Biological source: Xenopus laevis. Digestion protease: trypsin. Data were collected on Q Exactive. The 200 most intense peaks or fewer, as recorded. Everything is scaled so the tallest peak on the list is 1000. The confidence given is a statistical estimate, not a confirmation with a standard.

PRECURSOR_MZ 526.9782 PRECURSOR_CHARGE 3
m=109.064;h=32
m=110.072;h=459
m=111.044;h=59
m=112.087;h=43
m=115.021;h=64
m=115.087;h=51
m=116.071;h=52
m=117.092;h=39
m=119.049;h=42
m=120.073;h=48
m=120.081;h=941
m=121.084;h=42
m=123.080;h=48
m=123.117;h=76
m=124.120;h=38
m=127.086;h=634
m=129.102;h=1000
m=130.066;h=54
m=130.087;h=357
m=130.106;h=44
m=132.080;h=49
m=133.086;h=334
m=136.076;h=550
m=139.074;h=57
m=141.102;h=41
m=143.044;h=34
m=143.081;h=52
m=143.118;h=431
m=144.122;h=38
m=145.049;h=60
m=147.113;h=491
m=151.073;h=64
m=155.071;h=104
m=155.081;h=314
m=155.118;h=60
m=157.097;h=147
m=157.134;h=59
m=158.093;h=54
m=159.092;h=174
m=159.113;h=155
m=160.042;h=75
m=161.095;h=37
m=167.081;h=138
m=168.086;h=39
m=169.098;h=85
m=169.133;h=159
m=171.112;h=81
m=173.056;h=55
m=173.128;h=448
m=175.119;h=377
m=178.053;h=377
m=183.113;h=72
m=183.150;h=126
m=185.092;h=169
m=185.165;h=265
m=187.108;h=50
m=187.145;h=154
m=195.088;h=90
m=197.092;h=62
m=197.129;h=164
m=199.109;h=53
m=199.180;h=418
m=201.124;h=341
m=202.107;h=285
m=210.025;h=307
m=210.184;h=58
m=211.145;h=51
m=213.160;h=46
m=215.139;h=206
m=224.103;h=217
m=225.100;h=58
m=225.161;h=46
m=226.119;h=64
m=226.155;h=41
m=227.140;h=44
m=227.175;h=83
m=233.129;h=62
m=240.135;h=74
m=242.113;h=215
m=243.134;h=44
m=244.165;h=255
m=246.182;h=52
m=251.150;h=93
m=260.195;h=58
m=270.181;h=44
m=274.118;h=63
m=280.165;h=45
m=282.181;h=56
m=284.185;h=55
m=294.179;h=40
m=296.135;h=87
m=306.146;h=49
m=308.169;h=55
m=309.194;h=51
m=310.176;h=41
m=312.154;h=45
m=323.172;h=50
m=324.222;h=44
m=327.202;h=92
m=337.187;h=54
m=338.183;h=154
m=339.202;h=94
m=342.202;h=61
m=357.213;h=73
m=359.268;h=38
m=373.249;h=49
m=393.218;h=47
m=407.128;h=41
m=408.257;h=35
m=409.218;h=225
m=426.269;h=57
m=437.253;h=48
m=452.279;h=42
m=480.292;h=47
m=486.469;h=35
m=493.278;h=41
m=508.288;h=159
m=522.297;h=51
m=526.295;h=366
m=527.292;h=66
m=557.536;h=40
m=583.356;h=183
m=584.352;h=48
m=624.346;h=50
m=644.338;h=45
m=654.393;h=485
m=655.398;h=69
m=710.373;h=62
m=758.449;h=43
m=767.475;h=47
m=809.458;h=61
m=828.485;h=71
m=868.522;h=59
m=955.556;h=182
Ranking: {"GPSLVGISTIASHLVK": "99%"}
Modifications: none; Monoisotopic mass: 1577.9141 Da; Error: -0.8 ppm; Bonds covered: 10 of 15
Fragment matches: 110.072 [imm. H], 127.086 [a2], 129.102 [y1-H2O], 130.087 [y1-NH3], 130.106 [y1-H2O 13C], 147.113 [y1], 155.081 [b2], 224.103 [b3-H2O], 242.113 [b3], 246.182 [y2], 270.181 [int LVG], 296.135 [int ASH], 337.187 [b4-H2O], 338.183 [int SHL], 357.213 [int SLVG], 359.268 [y3], 409.218 [int IASH], 437.253 [int SHLV], 493.278 [b6-H2O], 583.356 [y5], 654.393 [y6], 655.398 [y6 13C], 767.475 [y7], 868.522 [y8], 955.556 [y9]